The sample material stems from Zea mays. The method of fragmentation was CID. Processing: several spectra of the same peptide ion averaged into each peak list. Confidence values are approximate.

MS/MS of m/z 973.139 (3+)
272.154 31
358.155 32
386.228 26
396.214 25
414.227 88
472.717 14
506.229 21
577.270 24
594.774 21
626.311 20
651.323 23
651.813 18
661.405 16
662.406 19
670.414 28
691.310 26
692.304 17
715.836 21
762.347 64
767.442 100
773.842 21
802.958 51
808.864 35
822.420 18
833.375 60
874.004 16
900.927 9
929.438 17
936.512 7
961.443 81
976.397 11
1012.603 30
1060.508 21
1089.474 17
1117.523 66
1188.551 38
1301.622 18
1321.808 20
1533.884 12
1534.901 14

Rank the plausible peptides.
SLGVDTNEC[+57.0215]IVIEDALAGVQAANAAEMR
Confidence in the match: 0.99

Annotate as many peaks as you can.
506.23 = y4; 577.27 = y5; 691.31 = y6; 762.35 = y7; 833.38 = y8; 961.44 = y9; 1060.51 = y10; 1117.52 = y11; 594.77 = y12++; 651.32 = y13++; 808.86 = y16++; 976.40 = b9; 1089.47 = b10; 1188.55 = b11; 1301.62 = b12; 472.72 = y9-NH3++; 358.16 = int. IED; 692.30 = y6 iso1

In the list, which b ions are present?
b9, b10, b11 and b12.

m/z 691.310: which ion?
The signal at m/z 691.310 is annotated y6: the last 6 residues (NAAEMR), charge 1+.

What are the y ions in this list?
y4, y5, y6, y7, y8, y9, y10, y11, y12, y13 and y16.